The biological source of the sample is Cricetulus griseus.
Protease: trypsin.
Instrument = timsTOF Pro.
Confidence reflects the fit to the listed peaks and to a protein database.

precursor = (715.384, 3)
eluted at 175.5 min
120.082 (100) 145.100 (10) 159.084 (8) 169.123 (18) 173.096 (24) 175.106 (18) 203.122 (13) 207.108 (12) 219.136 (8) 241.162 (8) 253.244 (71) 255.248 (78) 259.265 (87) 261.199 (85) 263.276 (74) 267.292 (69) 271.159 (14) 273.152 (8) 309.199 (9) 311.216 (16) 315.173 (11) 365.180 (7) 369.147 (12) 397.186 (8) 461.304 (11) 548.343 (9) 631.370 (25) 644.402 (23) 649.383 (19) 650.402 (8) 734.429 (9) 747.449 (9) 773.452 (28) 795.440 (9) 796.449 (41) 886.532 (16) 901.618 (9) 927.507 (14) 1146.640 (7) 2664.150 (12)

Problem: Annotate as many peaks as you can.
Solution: 120.082 [immonium F], 461.304 [b2], 548.343 [b3], 631.370 [b4-H2O], 644.402 [y6], 649.383 [b4], 773.452 [y7], 796.449 [b5], 886.532 [y8], 927.507 [b6], 1146.640 [y10]

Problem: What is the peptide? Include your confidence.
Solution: [TMTpro]-GVSTFMAEMLETAAILR 0.99